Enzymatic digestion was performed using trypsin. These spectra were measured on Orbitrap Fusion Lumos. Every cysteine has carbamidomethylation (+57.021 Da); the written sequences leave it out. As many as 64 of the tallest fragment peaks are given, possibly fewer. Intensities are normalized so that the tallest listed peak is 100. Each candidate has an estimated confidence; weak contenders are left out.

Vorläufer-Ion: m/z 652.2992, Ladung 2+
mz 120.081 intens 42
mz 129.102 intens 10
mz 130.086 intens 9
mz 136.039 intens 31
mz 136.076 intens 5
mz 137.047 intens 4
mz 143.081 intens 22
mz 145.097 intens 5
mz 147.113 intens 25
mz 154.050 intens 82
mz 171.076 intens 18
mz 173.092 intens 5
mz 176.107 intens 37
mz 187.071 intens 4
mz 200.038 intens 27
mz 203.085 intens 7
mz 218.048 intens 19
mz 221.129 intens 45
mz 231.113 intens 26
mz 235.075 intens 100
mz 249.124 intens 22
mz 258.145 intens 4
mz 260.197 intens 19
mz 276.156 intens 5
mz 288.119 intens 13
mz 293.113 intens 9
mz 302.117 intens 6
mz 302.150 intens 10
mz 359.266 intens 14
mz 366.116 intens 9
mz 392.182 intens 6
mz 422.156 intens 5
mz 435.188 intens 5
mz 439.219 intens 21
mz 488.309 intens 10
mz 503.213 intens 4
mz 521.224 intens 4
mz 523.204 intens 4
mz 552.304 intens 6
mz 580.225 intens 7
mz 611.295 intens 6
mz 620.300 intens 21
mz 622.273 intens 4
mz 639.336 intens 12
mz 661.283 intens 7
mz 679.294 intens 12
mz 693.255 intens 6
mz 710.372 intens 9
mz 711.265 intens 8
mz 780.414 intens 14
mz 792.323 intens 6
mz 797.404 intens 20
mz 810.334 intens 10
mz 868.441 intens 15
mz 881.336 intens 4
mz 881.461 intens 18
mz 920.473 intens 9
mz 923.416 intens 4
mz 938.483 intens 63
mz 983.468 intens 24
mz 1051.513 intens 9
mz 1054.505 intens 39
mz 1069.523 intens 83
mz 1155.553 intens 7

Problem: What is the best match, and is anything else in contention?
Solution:
- SM(+15.99)MGTEYEVIK (0.99)

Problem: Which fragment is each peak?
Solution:
  147.113 y(1) +K
  260.197 y(2) +I
  359.266 y(3) +V
  488.309 y(4) +E
  780.414 y(6) +EY
  881.461 y(7) +T
  938.483 y(8) +G
  1069.523 y(9) +M
  235.075 b(2) +SM(+15.99)
  366.116 b(3) +M
  129.102 y(1)-H2O
  130.086 y(1)-NH3
  920.473 y(8)-H2O
  1051.513 y(9)-H2O
  171.076 b(2)-CH4SO
  302.117 b(3)-CH4SO
  881.336 b(8)-CH4SO
  620.300 parent-CH4SO 2+
  288.119 int. GTE
  392.182 int. YEV
  422.156 int. EYE
  521.224 int. EYEV
  523.204 int. TEYE
  136.076 imm(Y)
Likely co-fragmented peptide: FTADASASIYEK [z=2] - b(2) 249.124, y(2) 276.156, b(4) 435.188, y(3) 439.219, y(4) 552.304, y(5) 639.336, y(6) 710.372, y(7) 797.404, y(8) 868.441, y(9) 983.468, y(10) 1054.505, y(11) 1155.553